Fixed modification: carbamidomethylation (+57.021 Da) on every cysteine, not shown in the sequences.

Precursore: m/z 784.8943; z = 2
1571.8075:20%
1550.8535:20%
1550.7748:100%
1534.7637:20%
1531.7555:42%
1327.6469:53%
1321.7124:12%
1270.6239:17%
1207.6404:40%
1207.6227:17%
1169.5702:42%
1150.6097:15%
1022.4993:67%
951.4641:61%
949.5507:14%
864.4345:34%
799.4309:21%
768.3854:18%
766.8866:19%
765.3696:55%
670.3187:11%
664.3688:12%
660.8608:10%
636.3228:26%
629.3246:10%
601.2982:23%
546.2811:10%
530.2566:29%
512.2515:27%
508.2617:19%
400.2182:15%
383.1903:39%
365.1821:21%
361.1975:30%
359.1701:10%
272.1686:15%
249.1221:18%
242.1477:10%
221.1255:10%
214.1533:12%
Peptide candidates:
1. QIGTFASVEQFWR, 99%
PTMs: none; Formula: C73H105N19O20; Theoretical neutral mass: 1567.7783 Da; Share of listed intensity explained: 53%; Bond coverage: 10 of 12; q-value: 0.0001; Source protein: Eukaryotic translation initiation factor 4E type 2 (EIF4E2, O60573); Residues: 84-96
Fragment annotation: {"a2": 214.1533, "b2": 242.1477, "int. TF": 249.1221, "y2": 361.1975, "b4-NH3": 383.1903, "b4": 400.2182, "y3": 508.2617, "b5-NH3": 530.2566, "b6-NH3": 601.2982, "y4": 636.3228, "y5": 765.3696, "y6": 864.4345, "y7": 951.4641, "y8": 1022.4993, "y9": 1169.5702, "y10": 1270.6239, "y11": 1327.6469}

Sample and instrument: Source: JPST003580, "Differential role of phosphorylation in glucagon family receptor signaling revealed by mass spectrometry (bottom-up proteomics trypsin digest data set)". Origin (species): Homo sapiens. Sample conditions: strain: FreeStyle 293-F; material: cells; treatment: biotinylated GCGR agonist; dose: 1 µM; time: 10 min. Digested with trypsin.